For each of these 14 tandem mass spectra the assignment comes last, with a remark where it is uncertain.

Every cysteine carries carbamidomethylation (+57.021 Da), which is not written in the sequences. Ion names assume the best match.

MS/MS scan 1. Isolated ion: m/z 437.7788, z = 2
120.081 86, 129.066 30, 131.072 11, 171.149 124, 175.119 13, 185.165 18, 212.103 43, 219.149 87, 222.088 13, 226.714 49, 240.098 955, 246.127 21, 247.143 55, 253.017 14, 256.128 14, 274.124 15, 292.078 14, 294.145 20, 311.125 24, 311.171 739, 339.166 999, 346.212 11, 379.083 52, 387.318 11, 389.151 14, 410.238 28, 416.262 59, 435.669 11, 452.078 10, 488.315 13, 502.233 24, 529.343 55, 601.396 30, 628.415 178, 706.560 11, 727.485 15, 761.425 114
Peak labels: y1 +R 175.119; y4 +AGL 416.262; y5 +L 529.343; y6 +V 628.415; y7 +V 727.485; b2 +FV 247.143; b3 +V 346.212; a2 219.149; immonium F 120.081
Top hit: FVVLAGLR (85%); or another sequence or form (15%)
Molecular formula: C42H71N11O9 | Theoretical neutral mass: 873.5436 Da | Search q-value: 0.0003 | From protein: Eukaryotic translation initiation factor 3 subunit B (EIF3B, P55884) | Protein positions: 622-629

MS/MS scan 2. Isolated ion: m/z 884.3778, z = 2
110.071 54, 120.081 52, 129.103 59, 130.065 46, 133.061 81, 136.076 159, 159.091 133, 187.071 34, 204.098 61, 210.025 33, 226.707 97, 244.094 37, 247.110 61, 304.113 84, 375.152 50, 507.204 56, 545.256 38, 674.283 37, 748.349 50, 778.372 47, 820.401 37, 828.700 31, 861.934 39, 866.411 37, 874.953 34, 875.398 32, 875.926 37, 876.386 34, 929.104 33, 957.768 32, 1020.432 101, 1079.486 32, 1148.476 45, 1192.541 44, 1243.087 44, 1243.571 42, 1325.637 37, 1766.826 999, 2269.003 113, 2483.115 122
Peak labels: y1 +N 133.061; y2 +A 204.098; y5 +TSD 507.204; y8 +AGI 748.349; b6 674.283; b11 1148.476; y2-NH3 187.071
Top hit: LNEDMACSVAGITSDAN (90%)
Molecular formula: C69H114N20O30S2 | Theoretical neutral mass: 1766.7451 Da | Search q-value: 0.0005 | From protein: Proteasome subunit alpha type-4 (PSMA4, P25789) | Protein positions: 68-84

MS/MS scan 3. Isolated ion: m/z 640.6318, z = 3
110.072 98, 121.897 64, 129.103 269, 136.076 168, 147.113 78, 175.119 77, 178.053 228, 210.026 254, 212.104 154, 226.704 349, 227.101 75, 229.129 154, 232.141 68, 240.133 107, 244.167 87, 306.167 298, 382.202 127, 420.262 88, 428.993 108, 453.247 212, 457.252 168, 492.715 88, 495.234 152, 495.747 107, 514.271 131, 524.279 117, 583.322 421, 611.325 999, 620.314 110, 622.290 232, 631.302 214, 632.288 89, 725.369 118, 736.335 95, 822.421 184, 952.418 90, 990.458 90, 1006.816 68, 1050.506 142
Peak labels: y1 +R 175.119; y2 +G 232.141; y5 +PAG 457.252; y5++ 229.129; y6 +G 514.271; y7 +P 611.325; y7++ 306.167; y8 +N 725.369; y9 +P 822.421; y13 1050.506; b3 +PAA 240.133; b5 +AA 382.202; b6 +A 453.247; b7 +A 524.279; int. PN 212.104
Top hit: PAAAAAAGCEGGGGPNPGPAGGR (99%)
Molecular formula: C77H122N28O28S | Theoretical neutral mass: 1918.8704 Da | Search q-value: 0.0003 | From protein: Phosphatidylinositol-3-phosphate phosphatase MTMR1 (MTMR1, Q13613) | Protein positions: 4-26

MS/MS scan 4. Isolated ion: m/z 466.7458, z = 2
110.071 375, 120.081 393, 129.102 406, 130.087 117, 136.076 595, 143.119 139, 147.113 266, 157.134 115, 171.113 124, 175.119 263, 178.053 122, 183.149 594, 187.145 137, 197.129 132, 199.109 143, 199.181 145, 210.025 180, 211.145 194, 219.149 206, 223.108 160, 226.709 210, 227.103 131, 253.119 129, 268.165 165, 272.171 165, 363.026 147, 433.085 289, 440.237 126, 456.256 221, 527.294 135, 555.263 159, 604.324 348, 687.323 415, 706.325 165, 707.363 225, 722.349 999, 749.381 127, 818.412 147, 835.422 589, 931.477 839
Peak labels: y1 +K 147.113; y7 722.349; b2 +PI 211.145; b3 +G 268.165; y1-H2O 129.102; y1-NH3 130.087; y8-NH3 818.412; a2 183.149
Top hit: PIGCLGTSK (95%)
Molecular formula: C39H69N11O13S | Theoretical neutral mass: 931.4797 Da | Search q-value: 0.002 | From protein: Phosphorylase b kinase regulatory subunit beta (PHKB, Q93100) | Protein positions: 556-564

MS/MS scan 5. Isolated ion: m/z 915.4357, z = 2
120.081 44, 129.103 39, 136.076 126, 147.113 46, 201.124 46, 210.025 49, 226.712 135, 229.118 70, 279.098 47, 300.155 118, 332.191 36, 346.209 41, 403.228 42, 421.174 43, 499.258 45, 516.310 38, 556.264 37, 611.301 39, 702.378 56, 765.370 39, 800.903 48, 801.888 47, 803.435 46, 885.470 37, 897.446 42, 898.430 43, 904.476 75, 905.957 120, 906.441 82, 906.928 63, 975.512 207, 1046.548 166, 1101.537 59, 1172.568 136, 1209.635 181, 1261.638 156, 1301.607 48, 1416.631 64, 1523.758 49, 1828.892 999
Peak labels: y1 +K 147.113; y4 +SHQ 499.258; y9 1101.537; y10 +A 1172.568; y11 +E 1301.607; y12 +D 1416.631; y13++ +L 765.370; b2 +VE 229.118; b3 +A 300.155; y1-H2O 129.103; a2 201.124; precursor-NH3++ 906.441
Top hit: VEALDEACTDLLSHQK selected as M+1 (90%)
Molecular formula: C76H125N21O29S | Theoretical neutral mass: 1827.8673 Da | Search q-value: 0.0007 | From protein: Phosphorylase b kinase regulatory subunit alpha, skeletal muscle isoform (PHKA1, P46020) | Protein positions: 837-852

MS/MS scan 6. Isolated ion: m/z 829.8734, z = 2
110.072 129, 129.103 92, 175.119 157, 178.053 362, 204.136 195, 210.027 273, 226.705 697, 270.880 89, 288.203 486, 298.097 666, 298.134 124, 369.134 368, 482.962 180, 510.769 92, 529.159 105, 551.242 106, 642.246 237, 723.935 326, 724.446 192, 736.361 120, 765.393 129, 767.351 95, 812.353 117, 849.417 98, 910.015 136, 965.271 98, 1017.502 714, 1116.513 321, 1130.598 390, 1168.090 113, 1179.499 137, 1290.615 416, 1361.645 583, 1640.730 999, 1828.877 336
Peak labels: y1 +R 175.119; y2 +I 288.203; y10 1017.502; y11 +I 1130.598; y12 +C 1290.615; y13 +A 1361.645; b2 +CH 298.097; b3 +A 369.134; b4 +C 529.159; b5 +I 642.246; immonium H 110.072
Top hit: CHACIGGTNVGEDIR (90%)
Molecular formula: C65H107N23O24S2 | Theoretical neutral mass: 1657.7301 Da | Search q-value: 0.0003 | From protein: Eukaryotic initiation factor 4A-III (EIF4A3, P38919) | Protein positions: 137-151

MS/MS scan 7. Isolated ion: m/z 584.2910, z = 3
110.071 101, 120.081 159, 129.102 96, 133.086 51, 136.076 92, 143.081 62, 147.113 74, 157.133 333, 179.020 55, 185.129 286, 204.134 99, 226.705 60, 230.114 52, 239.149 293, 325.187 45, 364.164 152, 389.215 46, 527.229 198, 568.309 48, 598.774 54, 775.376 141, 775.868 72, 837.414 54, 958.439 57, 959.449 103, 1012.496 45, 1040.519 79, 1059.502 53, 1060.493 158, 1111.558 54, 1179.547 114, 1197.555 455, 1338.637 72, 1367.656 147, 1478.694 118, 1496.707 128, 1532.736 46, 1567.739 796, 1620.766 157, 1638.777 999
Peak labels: y1 +K 147.113; y2 +G 204.134; y3 +C 364.164; y4 +Y 527.229; y8 958.439; y9 +T 1059.502; y10++ +H 598.774; b2 +IA 185.129; y1-H2O 129.102; y15-NH3 1620.766; a2 157.133; immonium H 110.071; immonium F 120.081; immonium Y 136.076
Top hit: IAAEGIHTGQFVYCGK (99%)
Molecular formula: C78H119N21O23S | Theoretical neutral mass: 1749.8508 Da | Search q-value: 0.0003 | From protein: Large ribosomal subunit protein uL2 (RPL8, P62917) | Protein positions: 77-92

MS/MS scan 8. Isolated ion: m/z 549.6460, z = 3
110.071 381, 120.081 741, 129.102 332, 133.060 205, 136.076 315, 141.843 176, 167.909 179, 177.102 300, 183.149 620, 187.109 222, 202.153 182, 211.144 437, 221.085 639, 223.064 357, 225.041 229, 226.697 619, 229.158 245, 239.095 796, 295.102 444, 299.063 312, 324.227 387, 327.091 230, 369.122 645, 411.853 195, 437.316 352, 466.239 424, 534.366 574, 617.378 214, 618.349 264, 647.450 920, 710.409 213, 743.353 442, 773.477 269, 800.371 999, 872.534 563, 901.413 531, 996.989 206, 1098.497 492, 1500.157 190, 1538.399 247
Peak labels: y4 466.239; y7 +GGY 743.353; y8 +G 800.371; y9 +T 901.413; b2 +PL 211.144; b5 +PIL 534.366; b6 +L 647.450; a2 183.149; int. LPI 324.227; immonium Y 136.076
Top hit: PLPILLVTGGGYAGYR (90%)
Molecular formula: C78H123N19O20 | Theoretical neutral mass: 1645.9192 Da | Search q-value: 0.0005 | From protein: Phosphatidylserine decarboxylase proenzyme, mitochondrial (PISD, Q9UG56) | Protein positions: 66-81

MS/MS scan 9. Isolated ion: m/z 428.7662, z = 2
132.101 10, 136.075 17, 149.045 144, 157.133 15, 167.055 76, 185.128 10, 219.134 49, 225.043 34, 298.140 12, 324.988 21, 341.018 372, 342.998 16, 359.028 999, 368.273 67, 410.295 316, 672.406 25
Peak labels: no assignments
Top hit: unassigned

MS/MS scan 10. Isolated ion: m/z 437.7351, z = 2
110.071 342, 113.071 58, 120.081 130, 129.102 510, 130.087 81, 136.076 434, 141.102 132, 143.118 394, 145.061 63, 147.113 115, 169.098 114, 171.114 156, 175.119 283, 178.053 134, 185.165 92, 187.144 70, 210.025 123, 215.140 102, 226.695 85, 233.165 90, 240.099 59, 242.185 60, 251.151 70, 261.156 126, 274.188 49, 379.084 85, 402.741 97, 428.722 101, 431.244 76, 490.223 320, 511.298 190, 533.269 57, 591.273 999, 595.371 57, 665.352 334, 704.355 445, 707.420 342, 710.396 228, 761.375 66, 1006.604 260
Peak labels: y1 +R 175.119; y4 +AED 490.223; y5 +T 591.273; y6 +I 704.355; b2 +GL 171.114; a2 143.118; precursor-H2O++ 428.722
Top hit: GLITAEDR (98%)
Molecular formula: C36H63N11O14 | Theoretical neutral mass: 873.4556 Da | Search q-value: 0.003 | From protein: Lysine-specific demethylase 3B (KDM3B, Q7LBC6) | Protein positions: 1545-1552

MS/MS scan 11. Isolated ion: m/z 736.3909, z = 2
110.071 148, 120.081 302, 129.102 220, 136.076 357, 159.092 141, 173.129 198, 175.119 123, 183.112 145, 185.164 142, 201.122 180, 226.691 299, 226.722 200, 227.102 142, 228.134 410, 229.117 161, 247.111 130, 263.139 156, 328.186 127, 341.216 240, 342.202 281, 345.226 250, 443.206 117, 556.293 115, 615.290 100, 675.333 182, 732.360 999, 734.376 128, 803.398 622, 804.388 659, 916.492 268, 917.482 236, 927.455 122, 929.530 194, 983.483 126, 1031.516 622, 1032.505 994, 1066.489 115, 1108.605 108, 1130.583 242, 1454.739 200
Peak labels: y1 +R 175.119; y3 +IG 345.226; y6 +SEN 675.333; y7 +G 732.360; y8 +A 803.398; y9 +L 916.492; y10 +D 1031.516; y11 +V 1130.583; b2 +LN[+0.9840] 229.117; b3 +L 342.202; b5 +VD 556.293; a2 201.122; int. N[+0.9840]LV 328.186
Top hit: LN[+0.9840]LVDLAGSENIGR (95%)
Molecular formula: C62H106N18O23 | Theoretical neutral mass: 1470.7678 Da | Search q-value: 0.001 | From protein: Kinesin-like protein KIF11 (KIF11, P52732) | Protein positions: 261-274

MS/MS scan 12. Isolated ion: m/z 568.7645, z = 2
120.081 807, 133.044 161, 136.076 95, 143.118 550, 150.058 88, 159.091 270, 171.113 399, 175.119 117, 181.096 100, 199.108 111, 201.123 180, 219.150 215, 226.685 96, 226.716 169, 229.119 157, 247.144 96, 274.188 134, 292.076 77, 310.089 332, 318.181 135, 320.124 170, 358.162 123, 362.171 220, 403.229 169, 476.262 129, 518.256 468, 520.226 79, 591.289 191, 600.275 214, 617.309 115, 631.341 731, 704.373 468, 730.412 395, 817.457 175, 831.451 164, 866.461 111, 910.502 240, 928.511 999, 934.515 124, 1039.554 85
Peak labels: y1 +M 150.058; y2 +C 310.089; y4 +PI 520.226; b6 617.309; y2-H2O 292.076; b6-NH3 600.275; immonium F 120.081; immonium C(cam) 133.044
Top hit: QGFGNLPICM (65%); or another sequence or form (35%)

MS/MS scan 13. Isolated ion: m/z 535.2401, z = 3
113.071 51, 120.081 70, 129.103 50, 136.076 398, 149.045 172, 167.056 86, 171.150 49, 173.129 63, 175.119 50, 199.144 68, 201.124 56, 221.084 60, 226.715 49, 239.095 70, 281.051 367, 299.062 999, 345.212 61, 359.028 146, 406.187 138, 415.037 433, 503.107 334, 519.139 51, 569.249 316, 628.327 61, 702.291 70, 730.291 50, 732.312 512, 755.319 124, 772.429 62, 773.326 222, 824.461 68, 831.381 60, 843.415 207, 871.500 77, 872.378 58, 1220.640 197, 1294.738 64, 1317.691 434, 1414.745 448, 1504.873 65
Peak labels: y1 +R 175.119; y3 +CA 406.187; y4 +Y 569.249; y5 +Y 732.312; y6 +V 831.381; b2 +SL 201.124; b7 702.291; b8 +A 773.326; b8-H2O 755.319; a2 173.129; immonium Y 136.076
Top hit: SLTSED[-18.0106]SAVYYCAR (25%); or SLT[-18.0106]SEDSAVYYCAR (20%); or SLTSE[-18.0106]DSAVYYCAR (15%); or SLTS[-18.0106]EDSAVYYCAR (10%); or another sequence or form (30%)
Localization is not certain.

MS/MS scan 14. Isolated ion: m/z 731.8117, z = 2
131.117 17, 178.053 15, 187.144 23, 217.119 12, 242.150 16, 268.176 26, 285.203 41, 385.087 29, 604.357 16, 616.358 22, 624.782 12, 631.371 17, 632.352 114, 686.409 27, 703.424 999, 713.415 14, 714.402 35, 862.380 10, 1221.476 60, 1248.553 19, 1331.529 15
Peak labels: y8 862.380; y11 +DDE 1221.476; b2 +LQ 242.150; y12-H2O 1331.529
Top hit: LQDDEDDDELAGK (60%); or another sequence or form (40%)

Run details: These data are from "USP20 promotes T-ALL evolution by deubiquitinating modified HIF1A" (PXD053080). The sample originates from Homo sapiens. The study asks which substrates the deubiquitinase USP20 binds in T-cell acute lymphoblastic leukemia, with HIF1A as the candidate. Peptides were produced with trypsin as the protease. The mass spectrometer used for acquisition was Orbitrap Exploris 480. Processing: isotope clusters collapsed and converted to charge 1; other peaks left as measured.